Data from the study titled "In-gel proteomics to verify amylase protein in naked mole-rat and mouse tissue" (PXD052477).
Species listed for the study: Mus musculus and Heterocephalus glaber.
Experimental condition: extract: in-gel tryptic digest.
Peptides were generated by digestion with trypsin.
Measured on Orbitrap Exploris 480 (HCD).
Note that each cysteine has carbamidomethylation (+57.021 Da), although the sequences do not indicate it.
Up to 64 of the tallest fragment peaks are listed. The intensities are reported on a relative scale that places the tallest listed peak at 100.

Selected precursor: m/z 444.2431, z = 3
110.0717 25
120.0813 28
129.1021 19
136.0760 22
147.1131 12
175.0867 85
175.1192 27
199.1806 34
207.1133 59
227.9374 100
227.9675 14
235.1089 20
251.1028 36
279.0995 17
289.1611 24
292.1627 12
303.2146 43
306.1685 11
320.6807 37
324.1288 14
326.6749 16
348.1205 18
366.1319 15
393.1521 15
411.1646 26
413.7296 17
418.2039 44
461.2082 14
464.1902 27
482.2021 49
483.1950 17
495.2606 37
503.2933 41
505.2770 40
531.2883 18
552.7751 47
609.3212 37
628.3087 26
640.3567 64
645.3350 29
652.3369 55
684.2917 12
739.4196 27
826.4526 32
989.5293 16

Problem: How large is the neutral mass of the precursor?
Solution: In daltons, 1329.707, from (m/z − 1.00728) × 3.

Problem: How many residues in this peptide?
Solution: 11 residues long.

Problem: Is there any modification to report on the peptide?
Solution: No, none to report.

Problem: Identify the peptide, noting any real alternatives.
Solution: ILDYSVHAERK
Probability: 0.99

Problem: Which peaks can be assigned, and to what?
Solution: {"110.0717": "Imm-H", "129.1021": "y1-H2O+", "136.0760": "Imm-Y", "147.1131": "y1+", "199.1806": "a2+", "303.2146": "y2+", "320.6807": "y5++", "348.1205": "DYS-H2O internal", "366.1319": "DYS internal", "413.7296": "y7++", "495.2606": "y8++", "503.2933": "y4+", "552.7751": "y9++", "609.3212": "y10++", "640.3567": "y5+", "739.4196": "y6+", "826.4526": "y7+", "989.5293": "y8+"}

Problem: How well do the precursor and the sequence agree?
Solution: Since the calculated m/z is 444.2420, the error works out to +2.5 ppm.

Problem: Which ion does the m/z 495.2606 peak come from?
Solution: The peak at m/z 495.2606 is y8++: the last 8 residues (YSVHAERK), charge 2+.

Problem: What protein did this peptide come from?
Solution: Canopy-like protein 4 (Cnpy4, G5AN18, Heterocephalus glaber), residues 96 to 106.

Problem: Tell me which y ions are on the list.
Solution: y1, y2, y4, y5, y6, y7, y8, y9 and y10.